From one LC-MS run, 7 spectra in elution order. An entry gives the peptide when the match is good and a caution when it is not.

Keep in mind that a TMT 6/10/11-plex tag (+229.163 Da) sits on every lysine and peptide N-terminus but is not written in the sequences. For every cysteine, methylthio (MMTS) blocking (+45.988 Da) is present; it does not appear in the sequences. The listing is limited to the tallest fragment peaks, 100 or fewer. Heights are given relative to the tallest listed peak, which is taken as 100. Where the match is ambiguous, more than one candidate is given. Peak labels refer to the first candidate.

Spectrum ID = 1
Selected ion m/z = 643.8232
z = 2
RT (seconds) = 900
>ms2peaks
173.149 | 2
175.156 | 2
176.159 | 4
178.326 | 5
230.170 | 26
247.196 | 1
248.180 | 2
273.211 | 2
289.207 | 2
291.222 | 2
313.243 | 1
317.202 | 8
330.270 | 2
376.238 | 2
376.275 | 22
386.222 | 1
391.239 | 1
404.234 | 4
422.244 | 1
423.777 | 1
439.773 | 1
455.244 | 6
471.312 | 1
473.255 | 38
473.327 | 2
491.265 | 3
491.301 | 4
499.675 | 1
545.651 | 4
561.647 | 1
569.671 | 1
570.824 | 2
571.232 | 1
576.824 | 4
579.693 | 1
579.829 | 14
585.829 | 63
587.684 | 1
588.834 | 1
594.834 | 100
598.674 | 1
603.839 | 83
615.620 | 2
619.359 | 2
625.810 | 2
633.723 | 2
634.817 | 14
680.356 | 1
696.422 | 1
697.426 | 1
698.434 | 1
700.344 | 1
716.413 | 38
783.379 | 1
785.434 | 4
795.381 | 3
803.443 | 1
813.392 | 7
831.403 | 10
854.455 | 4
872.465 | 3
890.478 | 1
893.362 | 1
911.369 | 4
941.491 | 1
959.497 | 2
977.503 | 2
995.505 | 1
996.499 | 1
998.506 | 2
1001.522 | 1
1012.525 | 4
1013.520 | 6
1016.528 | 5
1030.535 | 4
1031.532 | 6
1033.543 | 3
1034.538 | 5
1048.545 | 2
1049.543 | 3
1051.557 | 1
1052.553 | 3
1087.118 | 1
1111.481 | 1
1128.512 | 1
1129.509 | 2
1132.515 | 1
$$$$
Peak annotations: y1 (376.275), y2 (491.301), y3 (619.359), y4 (716.413), b1 (317.202), b2 (404.234), b3 (571.232), b6 (911.369), y5-H3PO4 (785.434), y6-H3PO4 (872.465), b2-H2O (386.222), b3-H3PO4 (473.255), b6-H3PO4 (813.392), b6-H2O (893.362), a1 (289.207), a2 (376.238), precursor-H3PO4(2+) (594.834), precursor-H2O(2+) (634.817), whole tag (230.170)
Top candidate: SSS[Phospho]PQDK, 0.95
Molecular formula: C45[13C]8H90N11[15N]2O21P | Theoretical neutral mass: 1285.6321 Da | Precursor error: -0.2 ppm

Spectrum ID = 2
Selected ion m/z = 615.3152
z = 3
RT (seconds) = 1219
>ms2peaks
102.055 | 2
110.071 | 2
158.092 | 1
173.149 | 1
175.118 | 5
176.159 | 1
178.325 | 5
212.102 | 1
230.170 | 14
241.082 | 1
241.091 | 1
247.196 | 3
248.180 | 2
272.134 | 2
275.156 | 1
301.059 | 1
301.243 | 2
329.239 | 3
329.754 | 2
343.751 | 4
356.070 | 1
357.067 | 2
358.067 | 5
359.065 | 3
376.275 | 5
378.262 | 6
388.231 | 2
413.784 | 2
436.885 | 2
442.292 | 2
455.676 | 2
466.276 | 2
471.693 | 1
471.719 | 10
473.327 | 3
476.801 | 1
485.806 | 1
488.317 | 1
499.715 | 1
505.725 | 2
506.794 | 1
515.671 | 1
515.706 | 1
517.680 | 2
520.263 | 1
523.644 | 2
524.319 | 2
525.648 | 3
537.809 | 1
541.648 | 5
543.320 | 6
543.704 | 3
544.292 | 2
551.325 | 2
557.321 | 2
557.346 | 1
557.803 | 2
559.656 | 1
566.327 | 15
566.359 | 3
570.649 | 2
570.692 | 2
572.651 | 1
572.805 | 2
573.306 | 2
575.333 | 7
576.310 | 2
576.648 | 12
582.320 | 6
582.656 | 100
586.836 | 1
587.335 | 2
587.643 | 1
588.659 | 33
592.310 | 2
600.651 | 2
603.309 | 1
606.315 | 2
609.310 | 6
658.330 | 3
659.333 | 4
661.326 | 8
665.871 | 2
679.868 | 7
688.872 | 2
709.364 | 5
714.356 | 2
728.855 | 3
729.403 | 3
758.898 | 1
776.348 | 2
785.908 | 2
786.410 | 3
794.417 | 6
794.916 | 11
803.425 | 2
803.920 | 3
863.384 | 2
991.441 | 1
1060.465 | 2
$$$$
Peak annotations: y1 (175.118), y3 (388.231), y6 (661.326), y7 (776.348), y8 (863.384), y9 (991.441), b1 (329.239), b2(2+) (343.751), b6(2+) (592.310), b9(2+) (728.855), y1-NH3 (158.092), y2-NH3 (272.134), y10-H3PO4 (1060.465), y11-H3PO4(2+) (709.364), b3-H3PO4(2+) (378.262), b4-H3PO4(2+) (442.292), b5-H3PO4(2+) (485.806), b6-H3PO4(2+) (543.320), b7-H3PO4(2+) (586.836), b9-H3PO4(2+) (679.868), b10-H3PO4(2+) (729.403), a1 (301.243), precursor-H3PO4(3+) (582.656), precursor-H2O(3+) (609.310), imm. E (102.055), whole tag (230.170)
Top candidate: VKS[Phospho]QSDSGEVNR, 0.99
Molecular formula: C67[13C]8H129N20[15N]2O29P | Theoretical neutral mass: 1842.9243 Da | Precursor error: -0.3 ppm

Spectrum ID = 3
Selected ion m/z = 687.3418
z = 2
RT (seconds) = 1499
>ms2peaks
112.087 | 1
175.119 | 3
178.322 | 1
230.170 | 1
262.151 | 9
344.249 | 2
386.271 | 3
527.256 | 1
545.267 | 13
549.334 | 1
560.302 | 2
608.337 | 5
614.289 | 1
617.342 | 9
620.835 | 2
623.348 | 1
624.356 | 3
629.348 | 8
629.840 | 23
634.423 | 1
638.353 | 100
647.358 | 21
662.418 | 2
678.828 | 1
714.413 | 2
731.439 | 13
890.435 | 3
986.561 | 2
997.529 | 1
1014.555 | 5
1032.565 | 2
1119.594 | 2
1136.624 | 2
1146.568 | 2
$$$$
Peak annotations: y1 (175.119), y2 (262.151), y5 (545.267), b1 (386.271), b2 (549.334), b3 (662.418), y5-H2O (527.256), y6-H3PO4 (614.289), y8-H3PO4 (890.435), b4-H3PO4 (731.439), b7-H3PO4 (1014.555), a3 (634.423), precursor-H3PO4(2+) (638.353), precursor-NH3(2+) (678.828), imm. R-NH3 (112.087), whole tag (230.170)
Top candidate: RYLS[Phospho]PGESR, 0.99
Molecular formula: C53[13C]4H94N16[15N]O20P | Theoretical neutral mass: 1372.6703 Da | Precursor error: -0.9 ppm

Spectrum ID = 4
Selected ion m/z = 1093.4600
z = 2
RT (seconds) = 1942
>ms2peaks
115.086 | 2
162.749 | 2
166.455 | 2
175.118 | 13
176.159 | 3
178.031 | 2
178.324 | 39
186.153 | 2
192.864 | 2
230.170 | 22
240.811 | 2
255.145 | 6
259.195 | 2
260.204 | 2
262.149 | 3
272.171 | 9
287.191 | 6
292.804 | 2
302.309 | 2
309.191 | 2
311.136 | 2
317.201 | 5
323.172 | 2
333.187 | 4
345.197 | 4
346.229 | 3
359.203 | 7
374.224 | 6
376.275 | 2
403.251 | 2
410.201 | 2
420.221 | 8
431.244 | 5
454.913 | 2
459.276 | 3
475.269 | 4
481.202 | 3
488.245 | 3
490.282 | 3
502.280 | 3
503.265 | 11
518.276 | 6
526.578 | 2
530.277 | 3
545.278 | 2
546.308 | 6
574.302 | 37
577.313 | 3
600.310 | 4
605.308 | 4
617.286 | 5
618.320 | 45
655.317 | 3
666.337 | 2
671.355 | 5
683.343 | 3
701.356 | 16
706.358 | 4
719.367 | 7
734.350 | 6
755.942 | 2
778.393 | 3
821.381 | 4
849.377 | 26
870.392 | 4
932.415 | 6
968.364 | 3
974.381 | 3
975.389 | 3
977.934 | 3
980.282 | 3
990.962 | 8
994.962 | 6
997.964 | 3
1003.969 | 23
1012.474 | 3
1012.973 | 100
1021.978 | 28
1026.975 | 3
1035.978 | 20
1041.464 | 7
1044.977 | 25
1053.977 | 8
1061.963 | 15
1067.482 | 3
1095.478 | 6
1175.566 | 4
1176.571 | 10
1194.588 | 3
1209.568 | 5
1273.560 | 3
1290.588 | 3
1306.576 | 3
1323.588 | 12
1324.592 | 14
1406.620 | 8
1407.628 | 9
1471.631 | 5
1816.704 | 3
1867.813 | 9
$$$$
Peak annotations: y1 (175.118), y2 (262.149), y3 (333.187), y4 (420.221), y6 (618.320), b1 (287.191), b2 (374.224), b3 (431.244), b4 (518.276), b5 (605.308), b6 (734.350), b7 (849.377), y6-H2O (600.310), y7-H3PO4 (701.356), b8-CH4SO (932.415), b9-CH4SO (1095.478), b11-CH4SO (1323.588), a1 (259.195), a2 (346.229), a3 (403.251), a4 (490.282), a5 (577.313), a6 (706.358), a7 (821.381), whole tag (230.170), b11-CH4SO isotope (1324.592)
Top candidate: GSGSSEDM[Oxidation]YLDT[Phospho]PTSASR, 0.60; alternatively GSGSSEDM[Oxidation]Y[Phospho]LDTPTSASR, 0.35
The peaks do not settle the modification site.

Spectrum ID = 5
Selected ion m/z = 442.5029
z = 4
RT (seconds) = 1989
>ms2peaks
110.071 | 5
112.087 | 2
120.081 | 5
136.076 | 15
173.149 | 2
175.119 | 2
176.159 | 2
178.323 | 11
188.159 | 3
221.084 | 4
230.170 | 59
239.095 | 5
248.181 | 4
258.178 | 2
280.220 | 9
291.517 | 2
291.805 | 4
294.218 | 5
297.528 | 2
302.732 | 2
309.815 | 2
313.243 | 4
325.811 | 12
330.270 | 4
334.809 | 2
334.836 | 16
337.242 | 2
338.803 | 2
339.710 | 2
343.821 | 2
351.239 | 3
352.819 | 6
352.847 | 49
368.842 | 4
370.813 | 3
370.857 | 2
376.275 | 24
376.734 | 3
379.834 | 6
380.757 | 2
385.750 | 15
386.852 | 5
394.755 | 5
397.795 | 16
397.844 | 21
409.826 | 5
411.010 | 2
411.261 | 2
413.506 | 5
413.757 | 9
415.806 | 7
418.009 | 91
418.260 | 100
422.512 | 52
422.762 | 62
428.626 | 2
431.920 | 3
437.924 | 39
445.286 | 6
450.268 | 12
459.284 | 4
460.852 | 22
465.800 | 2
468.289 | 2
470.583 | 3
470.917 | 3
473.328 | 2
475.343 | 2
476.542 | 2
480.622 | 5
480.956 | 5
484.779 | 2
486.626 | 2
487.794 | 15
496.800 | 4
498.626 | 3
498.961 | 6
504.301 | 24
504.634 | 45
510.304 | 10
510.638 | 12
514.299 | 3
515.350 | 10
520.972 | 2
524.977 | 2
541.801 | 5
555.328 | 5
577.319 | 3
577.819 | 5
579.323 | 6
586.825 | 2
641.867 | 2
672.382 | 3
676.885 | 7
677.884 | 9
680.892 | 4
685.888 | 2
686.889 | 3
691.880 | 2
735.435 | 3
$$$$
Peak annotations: y1 (376.275), y4(2+) (376.734), y5(2+) (450.268), b1(2+) (294.218), b2(2+) (351.239), y2-NH3 (515.350), y2-NH3(2+) (258.178), y3-NH3(2+) (339.710), y4-NH3 (735.435), y6-H3PO4(2+) (484.779), y7-H3PO4(2+) (541.801), b3-H3PO4(2+) (385.750), b4-H3PO4(2+) (459.284), b5-H3PO4(2+) (487.794), precursor-H3PO4(4+) (418.009), imm. R-NH3 (112.087), imm. F (120.081), imm. Y (136.076), whole tag (230.170), precursor-H3PO4(4+) isotope (418.260)
Top candidate: KNS[Phospho]FGYRK, 0.99
Molecular formula: C69[13C]12H131N17[15N]3O21P | Theoretical neutral mass: 1765.9849 Da | Precursor error: -1.4 ppm

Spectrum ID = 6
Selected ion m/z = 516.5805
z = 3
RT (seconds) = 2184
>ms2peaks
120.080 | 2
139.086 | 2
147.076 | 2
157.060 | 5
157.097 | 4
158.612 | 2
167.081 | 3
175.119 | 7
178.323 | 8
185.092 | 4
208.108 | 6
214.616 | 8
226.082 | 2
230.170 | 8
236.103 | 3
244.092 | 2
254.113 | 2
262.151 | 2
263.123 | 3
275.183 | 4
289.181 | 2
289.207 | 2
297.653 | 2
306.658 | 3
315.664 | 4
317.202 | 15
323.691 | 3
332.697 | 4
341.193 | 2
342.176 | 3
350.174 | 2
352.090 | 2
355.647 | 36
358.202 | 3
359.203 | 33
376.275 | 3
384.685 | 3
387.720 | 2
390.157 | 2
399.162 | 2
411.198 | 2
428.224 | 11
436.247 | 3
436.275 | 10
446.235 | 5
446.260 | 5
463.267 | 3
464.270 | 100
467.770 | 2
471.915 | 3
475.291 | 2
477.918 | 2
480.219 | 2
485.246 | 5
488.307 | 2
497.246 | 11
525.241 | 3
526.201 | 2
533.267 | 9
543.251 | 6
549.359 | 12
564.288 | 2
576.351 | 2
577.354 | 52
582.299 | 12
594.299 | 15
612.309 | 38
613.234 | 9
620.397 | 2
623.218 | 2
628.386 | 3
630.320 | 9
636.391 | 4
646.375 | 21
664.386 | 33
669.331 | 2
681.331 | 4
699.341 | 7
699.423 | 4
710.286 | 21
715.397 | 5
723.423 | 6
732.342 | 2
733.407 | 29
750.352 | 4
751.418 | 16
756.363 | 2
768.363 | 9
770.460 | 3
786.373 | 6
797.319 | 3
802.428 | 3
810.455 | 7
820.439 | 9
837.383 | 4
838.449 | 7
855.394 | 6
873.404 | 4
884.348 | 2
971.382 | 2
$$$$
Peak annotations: y1 (175.119), y2 (262.151), y3 (359.203), y4 (526.201), y5 (613.234), y6 (710.286), y6(2+) (355.647), y7 (797.319), y7(2+) (399.162), y8 (884.348), y9 (971.382), b1 (317.202), b2 (464.270), b3 (577.354), b4 (664.386), b5 (751.418), b6 (838.449), y3-H2O (341.193), y3-NH3 (342.176), y4-H3PO4 (428.224), y4-H3PO4(2+) (214.616), y6-H3PO4 (612.309), y6-H3PO4(2+) (306.658), y7-H3PO4 (699.341), y7-H3PO4(2+) (350.174), y7-H2O(2+) (390.157), y8-H3PO4 (786.373), y9-H3PO4 (873.404), b2-H2O (446.260), b4-H2O (646.375), b5-H2O (733.407), b6-H2O (820.439), a1 (289.207), a2 (436.275), a3 (549.359), a4 (636.391), a5 (723.423), a6 (810.455), int. SP-CO (157.097), int. SP-H2O (167.081), int. SP (185.092), int. PSS[Phospho] (352.090), imm. F (120.080), whole tag (230.170)
Top candidate: SFISSSPSS[Phospho]PSR, 0.95; alternatively SFISSSPS[Phospho]SPSR, 0.05
The peaks do not settle the modification site.
Molecular formula: C60[13C]4H104N16[15N]O25P | Theoretical neutral mass: 1546.7231 Da | Precursor error: -2.2 ppm

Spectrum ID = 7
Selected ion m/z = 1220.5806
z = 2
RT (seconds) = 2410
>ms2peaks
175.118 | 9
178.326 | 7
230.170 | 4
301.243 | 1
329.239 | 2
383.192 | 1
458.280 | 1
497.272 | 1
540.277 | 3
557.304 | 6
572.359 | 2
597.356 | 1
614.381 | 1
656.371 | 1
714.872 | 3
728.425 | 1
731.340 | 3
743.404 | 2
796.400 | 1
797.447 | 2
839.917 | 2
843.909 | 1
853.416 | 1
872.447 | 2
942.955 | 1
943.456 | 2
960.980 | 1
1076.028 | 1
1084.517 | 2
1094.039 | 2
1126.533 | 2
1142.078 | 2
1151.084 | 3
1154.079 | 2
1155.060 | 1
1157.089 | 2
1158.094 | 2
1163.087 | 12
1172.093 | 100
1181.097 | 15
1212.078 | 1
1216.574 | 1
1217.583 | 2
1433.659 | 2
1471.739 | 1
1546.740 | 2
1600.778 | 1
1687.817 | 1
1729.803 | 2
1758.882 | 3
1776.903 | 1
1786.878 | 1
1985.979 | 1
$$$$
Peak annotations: y1 (175.118), y5 (557.304), y6 (656.371), y7 (743.404), y8 (872.447), y12 (1216.574), b1 (329.239), b2 (458.280), b3 (614.381), b5 (728.425), y5-NH3 (540.277), y19-H3PO4(2+) (942.955), b3-NH3 (597.356), b6-H3PO4 (797.447), b15-H3PO4(2+) (843.909), a1 (301.243), whole tag (230.170), y19-H3PO4(2+) isotope (943.456)
Top candidate: VERGGS[Phospho]ISEASGEESVPLGDR, 0.70; alternatively VERGGSIS[Phospho]EASGEESVPLGDR, 0.25
The peaks do not settle the modification site.

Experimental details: Sample source (organism): Mus musculus. Recorded for this sample: strain: C57BL/6J; material: quadriceps muscle; extract: TiO2 phosphopeptide enrichment (acetyl-lysine flow-through); sex: female; mixed groups: young, aged, aged + Corylin, pooled reference. Proteins were cut into peptides with trypsin. MS/MS acquired on Orbitrap Fusion Lumos.